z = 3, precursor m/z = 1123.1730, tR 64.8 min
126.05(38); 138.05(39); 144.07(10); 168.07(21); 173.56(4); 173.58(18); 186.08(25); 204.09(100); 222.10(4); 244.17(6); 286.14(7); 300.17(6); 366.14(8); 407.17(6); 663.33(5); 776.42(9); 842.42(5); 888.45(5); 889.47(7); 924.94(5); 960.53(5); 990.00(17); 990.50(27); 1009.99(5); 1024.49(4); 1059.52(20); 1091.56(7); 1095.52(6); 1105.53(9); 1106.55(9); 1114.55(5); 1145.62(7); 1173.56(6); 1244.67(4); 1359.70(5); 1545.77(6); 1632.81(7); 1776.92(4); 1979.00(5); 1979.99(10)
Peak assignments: [(244.17, "y2"), (663.33, "y6"), (300.17, "b2"), (842.42, "b6"), (138.05, "ox HexNAc fragment"), (144.07, "ox HexNAc fragment"), (168.07, "ox HexNAc-2H2O"), (186.08, "ox HexNAc-H2O"), (204.09, "ox HexNAc"), (366.14, "ox HexHexNAc"), (888.45, "Y0^2+"), (990.00, "Y1^2+"), (1091.56, "Y2^2+"), (1979.00, "Y1"), (990.50, "Y1^2+ M+1"), (1979.99, "Y1 M+1")]
Matches:
1. LWLYHELSAFNGTPK plus an N-glycan near 1591 Da; its composition is open, taking the precursor as the M+1 isotope peak - 90%

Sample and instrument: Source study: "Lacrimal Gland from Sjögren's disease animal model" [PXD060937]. This sample is of Mus musculus origin. Recorded for this sample: material: lacrimal gland; strain: NOR/LtJ (NOD-derived); health: Sjögren's disease model (dry eye); time: 38 weeks of age; extract: urea lysate, S-Trap tryptic digest. Enzyme used for proteolysis: trypsin. The instrument was Orbitrap Fusion ETD, and the fragmentation method was HCD.